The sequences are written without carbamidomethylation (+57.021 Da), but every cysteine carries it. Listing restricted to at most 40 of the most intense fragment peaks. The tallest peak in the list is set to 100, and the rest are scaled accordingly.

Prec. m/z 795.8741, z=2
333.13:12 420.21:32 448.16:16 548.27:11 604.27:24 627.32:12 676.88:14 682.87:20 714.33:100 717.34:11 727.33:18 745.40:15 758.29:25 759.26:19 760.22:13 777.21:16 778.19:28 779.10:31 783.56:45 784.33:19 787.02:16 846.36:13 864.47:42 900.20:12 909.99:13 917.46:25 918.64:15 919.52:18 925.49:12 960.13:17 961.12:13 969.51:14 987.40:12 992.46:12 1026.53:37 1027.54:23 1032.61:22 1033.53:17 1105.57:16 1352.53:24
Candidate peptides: {"TPSDCLAELGVSADR": "90%"}
Modified residues: only the fixed ones
Elemental formula: C64H107N19O26S
Monoisotopic mass: 1589.7355 Da
Error: -1.2 ppm
Share of listed intensity explained: 28%
Observed mass: 1589.734 Da
Peak identities: 448.16 is y4, 604.27 is y6, 717.34 is y7, 846.36 is y8, 917.46 is y9, 987.40 is b9, 727.33 is b7-H2O, 969.51 is b9-H2O, 1026.53 is b10-H2O, 745.40 is b7 or y14^2+, 787.02 is precursor-H2O^2+, 918.64 is y9 isotope, 1027.54 is b10-H2O isotope

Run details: The digestion used trypsin. Frag. method: CID. The fragment scans are low resolution (about ±0.5 m/z).